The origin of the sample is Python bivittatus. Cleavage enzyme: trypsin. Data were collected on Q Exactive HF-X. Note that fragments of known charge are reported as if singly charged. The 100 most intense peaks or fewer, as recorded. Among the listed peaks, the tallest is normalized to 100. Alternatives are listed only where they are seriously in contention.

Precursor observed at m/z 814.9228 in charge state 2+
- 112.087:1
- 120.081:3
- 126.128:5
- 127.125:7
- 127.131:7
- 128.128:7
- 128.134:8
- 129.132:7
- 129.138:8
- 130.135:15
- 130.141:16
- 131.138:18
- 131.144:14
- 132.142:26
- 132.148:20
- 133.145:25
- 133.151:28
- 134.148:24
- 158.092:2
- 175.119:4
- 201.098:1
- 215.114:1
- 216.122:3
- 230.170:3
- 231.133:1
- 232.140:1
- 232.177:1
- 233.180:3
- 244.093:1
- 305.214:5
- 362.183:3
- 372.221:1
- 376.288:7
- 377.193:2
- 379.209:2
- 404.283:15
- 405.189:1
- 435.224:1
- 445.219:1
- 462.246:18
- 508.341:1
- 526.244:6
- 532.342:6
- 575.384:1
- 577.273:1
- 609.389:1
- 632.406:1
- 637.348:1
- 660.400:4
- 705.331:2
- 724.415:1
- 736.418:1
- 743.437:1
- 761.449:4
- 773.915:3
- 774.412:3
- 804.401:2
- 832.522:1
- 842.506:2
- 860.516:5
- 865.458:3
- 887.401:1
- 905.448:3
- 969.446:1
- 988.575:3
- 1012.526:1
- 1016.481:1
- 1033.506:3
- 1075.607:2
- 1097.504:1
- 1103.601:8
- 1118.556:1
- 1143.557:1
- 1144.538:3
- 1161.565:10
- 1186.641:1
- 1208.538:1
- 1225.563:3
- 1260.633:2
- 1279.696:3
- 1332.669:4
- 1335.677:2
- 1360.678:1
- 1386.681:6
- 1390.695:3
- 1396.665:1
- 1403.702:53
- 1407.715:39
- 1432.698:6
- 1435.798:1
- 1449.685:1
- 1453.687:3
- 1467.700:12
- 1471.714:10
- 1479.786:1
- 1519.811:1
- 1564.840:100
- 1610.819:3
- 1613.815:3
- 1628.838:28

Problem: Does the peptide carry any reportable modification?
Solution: Yes. Mods: a TMTpro tag on the N-terminus and oxidation on M8.

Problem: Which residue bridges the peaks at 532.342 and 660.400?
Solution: Delta = 128.058; match: glutamine (Q) (residue mass 128.059).

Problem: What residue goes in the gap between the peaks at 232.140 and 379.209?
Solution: Observed 147.069, residue mass 147.068, matched to phenylalanine (F).

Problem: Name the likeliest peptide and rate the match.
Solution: (tmtpro)-VQQTVQDM(ox)FGR, 99%

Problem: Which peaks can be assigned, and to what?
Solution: 175.119 y1 | 232.140 y2 | 379.209 y3 | 526.244 y4 | 969.446 y8 | 1097.504 y9 | 1225.563 y10 | 404.283 b1 | 532.342 b2 | 660.400 b3 | 761.449 b4 | 860.516 b5 | 988.575 b6 | 1103.601 b7 | 158.092 y1-NH3 | 215.114 y2-NH3 | 362.183 y3-NH3 | 462.246 y4-CH4SO | 577.273 y5-CH4SO | 705.331 y6-CH4SO | 804.401 y7-CH4SO | 905.448 y8-CH4SO | 1033.506 y9-CH4SO | 1161.565 y10-CH4SO | 1208.538 y10-NH3 | 743.437 b4-H2O | 842.506 b5-H2O | 1186.641 b8-CH4SO | 376.288 a1 | 632.406 a3 | 832.522 a5 | 1075.607 a7 | 1628.838 precursor | 112.087 immonium R-NH3 | 120.081 immonium F | 305.214 whole tag | 126.128 tag reporter | 127.125 tag reporter | 127.131 tag reporter | 128.128 tag reporter | 128.134 tag reporter | 129.132 tag reporter | 129.138 tag reporter | 130.135 tag reporter | 130.141 tag reporter | 131.138 tag reporter | 131.144 tag reporter | 132.142 tag reporter | 132.148 tag reporter | 133.145 tag reporter | 133.151 tag reporter | 134.148 tag reporter

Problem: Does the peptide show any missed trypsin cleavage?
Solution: The peptide contains none.